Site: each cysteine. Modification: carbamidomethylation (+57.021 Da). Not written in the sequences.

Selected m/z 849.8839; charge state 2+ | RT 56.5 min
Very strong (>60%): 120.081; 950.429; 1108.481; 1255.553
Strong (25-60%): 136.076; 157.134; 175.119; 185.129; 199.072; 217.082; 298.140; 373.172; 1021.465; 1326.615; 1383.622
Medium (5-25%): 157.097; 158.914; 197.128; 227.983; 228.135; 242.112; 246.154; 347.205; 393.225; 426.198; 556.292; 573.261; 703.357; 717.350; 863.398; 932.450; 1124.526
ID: DTVGAFSASCFYFAR 0.99
Modifications: only the fixed ones | Precursor error: +1.4 ppm | Backbone bonds with an ion: 13 of 14 | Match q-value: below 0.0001 | Protein: Sialic acid-specific 9-O-acetylesterase (CCNA_03151, A0A0H3CCH7) | Position in protein: 165-179 | Species: Caulobacter vibrioides
Peaks accounted for:
120.081 → immonium F
136.076 → immonium Y
157.097 → int VG
175.119 → y1
199.072 → b2-18
217.082 → b2
228.135 → int VGA
246.154 → y2
298.140 → b3-18
373.172 → b4
393.225 → y3
426.198 → b5-18
556.292 → y4
573.261 → b6-18
703.357 → y5
863.398 → y6
950.429 → y7
1021.465 → y8
1108.481 → y9
1255.553 → y10
1326.615 → y11
1383.622 → y12

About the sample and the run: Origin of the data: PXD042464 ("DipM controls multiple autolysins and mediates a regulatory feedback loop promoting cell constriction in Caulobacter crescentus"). The sample was taken from Caulobacter vibrioides. Sample conditions: strain: NA1000 derivative; material: cells; extract: anti-FLAG co-immunoprecipitation after formaldehyde crosslinking. The proteins had been digested by trypsin. MS instrument: Q Exactive Plus | fragmentation: HCD.